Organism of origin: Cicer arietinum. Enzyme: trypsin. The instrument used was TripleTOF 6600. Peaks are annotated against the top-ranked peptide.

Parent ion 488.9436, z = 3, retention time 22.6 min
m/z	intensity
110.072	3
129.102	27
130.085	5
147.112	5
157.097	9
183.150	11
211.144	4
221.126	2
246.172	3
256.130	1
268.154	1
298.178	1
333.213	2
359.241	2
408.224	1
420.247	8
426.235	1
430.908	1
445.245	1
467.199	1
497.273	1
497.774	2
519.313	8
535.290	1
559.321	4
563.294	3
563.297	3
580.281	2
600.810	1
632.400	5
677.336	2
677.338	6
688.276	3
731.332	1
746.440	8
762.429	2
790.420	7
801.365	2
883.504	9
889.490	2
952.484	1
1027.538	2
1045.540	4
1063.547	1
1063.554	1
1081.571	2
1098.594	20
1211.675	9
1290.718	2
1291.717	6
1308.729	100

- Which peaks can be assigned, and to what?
  110.072 (imm. H) | 129.102 (a2) | 130.085 (y1-NH3) | 147.112 (y1) | 157.097 (b2) | 183.150 (int(PL-CO)) | 211.144 (int(PL)) | 298.178 (int(PLS)) | 333.213 (y3) | 420.247 (y4) | 426.235 (int(PLSQ)) | 467.199 (int(SQHN)) | 497.273 (y9-H2O++) | 497.774 (y9-NH3++) | 519.313 (y5) | 563.294 (int(PLSQH)) | 632.400 (y6) | 677.336 (int(PLSQHN)) | 746.440 (y7) | 883.504 (y8) | 1081.571 (y10-NH3) | 1098.594 (y10) | 1211.675 (y11) | 1290.718 (y12-H2O) | 1308.729 (y12)

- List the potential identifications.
  GVPLSQHNLVSSVK [confident]

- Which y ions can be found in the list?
  y1, y3, y4, y5, y6, y7, y8, y10, y11 and y12.